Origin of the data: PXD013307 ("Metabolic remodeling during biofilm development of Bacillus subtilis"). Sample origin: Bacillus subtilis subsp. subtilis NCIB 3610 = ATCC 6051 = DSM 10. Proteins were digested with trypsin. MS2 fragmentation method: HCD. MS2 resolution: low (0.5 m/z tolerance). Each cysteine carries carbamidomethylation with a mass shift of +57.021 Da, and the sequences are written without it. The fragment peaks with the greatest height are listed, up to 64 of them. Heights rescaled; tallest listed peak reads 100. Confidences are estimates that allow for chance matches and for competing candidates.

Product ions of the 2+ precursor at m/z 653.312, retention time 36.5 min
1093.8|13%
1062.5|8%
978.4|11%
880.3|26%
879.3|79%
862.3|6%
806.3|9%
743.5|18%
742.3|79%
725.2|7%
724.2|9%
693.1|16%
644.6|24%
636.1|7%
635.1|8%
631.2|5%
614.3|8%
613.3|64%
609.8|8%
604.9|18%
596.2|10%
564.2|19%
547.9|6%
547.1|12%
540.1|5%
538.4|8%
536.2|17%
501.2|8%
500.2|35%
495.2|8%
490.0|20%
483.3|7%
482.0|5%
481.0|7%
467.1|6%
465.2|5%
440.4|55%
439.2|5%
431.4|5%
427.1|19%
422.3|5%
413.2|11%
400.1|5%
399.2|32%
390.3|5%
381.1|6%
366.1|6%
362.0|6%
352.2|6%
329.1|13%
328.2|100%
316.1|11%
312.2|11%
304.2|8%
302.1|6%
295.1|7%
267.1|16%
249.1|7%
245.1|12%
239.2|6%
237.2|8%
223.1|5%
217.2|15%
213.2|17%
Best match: PDDVHELSTHR
Estimated probability: 99%
Not ruled out: nothing close
Mods: none
Calculated mass: 1304.6109 Da
Intensity explained: 71%
Bonds covered: 9 of 10
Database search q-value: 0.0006
Measured neutral mass: 1304.609 Da
What each peak is:
mz,ion
312.2,y2
413.2,y3
500.2,y4
613.3,y5
742.3,y6
879.3,y7
440.4,y7++
978.4,y8
490.0,y8++
604.9,y10++
213.2,b2
328.2,b3
427.1,b4
564.2,b5
693.1,b6
806.3,b7
295.1,y2-NH3
483.3,y4-NH3
862.3,y7-NH3
399.2,a4
536.2,a5
644.6,precursor-H2O++
501.2,y4 isotope
614.3,y5 isotope
743.5,y6 isotope
880.3,y7 isotope